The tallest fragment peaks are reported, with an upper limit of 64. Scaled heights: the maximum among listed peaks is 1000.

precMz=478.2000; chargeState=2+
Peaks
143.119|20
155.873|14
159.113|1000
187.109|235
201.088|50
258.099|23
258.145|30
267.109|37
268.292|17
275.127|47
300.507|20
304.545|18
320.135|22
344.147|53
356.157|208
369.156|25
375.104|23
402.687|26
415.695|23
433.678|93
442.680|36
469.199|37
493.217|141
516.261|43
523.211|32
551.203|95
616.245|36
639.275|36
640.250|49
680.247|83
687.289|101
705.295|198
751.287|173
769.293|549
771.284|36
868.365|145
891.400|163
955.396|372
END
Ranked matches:
#1 SVEM(+15.99)HHEA	high, 99%
Mods: oxidation on M4 | Precursor error: -1.1 ppm | Matched intensity: 80% | Backbone bonds with an ion: 7 of 7 | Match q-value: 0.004 | Observed mass: 954.385 Da | Termini: one end was not made by the enzyme | Stretches of unproven order: none
Fragment matches: 159.113 a2, 187.109 b2, 201.088 y2-H2O, 267.109 internal-HE, 275.127 internal-HH, 356.157 y3, 369.156 b6 2+, 433.678 b7 2+, 469.199 p-H2O 2+, 493.217 y4, 551.203 internal-EM(+15.99)HH, 640.250 y5, 705.295 y6-CH4SO, 751.287 y6-H2O, 769.293 y6, 868.365 y7, 955.396 p

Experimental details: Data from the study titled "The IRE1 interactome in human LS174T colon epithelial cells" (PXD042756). Source species: Homo sapiens. Sample conditions: strain: LS174T; material: colon epithelial cell line. Digestion: trypsin. Measured on Q Exactive. The software merged each recognised isotope cluster into one peak at charge 1.